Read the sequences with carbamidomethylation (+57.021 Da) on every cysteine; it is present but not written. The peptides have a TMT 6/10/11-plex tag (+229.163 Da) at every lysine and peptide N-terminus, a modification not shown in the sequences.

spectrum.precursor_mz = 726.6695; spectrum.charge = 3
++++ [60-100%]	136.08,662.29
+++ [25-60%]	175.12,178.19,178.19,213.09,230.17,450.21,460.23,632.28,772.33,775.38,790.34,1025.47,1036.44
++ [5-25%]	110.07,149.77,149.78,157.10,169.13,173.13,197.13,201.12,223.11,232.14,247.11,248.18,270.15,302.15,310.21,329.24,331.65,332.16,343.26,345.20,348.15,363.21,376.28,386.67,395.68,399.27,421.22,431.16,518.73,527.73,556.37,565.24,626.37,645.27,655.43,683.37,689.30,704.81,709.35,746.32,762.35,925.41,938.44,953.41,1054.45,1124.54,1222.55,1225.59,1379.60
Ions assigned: {"y1": 175.12, "y2": 232.14, "y4": 450.21, "y5": 565.24, "y6": 662.29, "y6++": 331.65, "y7": 775.38, "y8": 938.44, "y9": 1025.47, "y10": 1124.54, "y11": 1225.59, "b1": 345.20, "b2": 460.23, "b4": 632.28, "b5": 689.30, "b6": 790.34, "b7": 953.41, "b8": 1054.45, "y3-NH3": 302.15, "y6-NH3": 645.27, "b6-H2O": 772.33, "b8-H2O": 1036.44, "b10-H2O": 1222.55, "a6": 762.35, "a7": 925.41, "TV-CO internal": 173.13, "TV internal": 201.12, "PD internal": 213.09, "PDMS internal": 431.16, "immonium Y": 136.08, "intact tag": 230.17}
Ranked matches:
- DN[Deamidated]GDGTYTVSYLPDMSGR, 0.99
Mods: deamidation on N2
Explained intensity: 67%
Cleavages seen: 15 of 17
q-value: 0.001
Species: Homo sapiens
Stretches of unproven order: G3-D4, M15-S16

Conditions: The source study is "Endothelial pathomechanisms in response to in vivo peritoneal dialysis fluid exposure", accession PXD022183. The sample under study is from Homo sapiens. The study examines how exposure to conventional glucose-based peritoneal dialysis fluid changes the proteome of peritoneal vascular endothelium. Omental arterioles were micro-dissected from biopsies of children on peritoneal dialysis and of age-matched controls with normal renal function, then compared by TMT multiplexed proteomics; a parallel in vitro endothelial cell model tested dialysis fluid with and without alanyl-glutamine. Micro-dissected arteriolar rings lysed in urea/thiourea/CHAPS buffer, FASP tryptic digestion, TMT 10-plex labelling, pooled, high-pH reverse-phase offline fractionation, low-pH nano-LC-MS/MS with data-dependent top-15 HCD on Orbitrap. Digestion was done with trypsin. Fragment spectra were generated by HCD and measured on Q Exactive.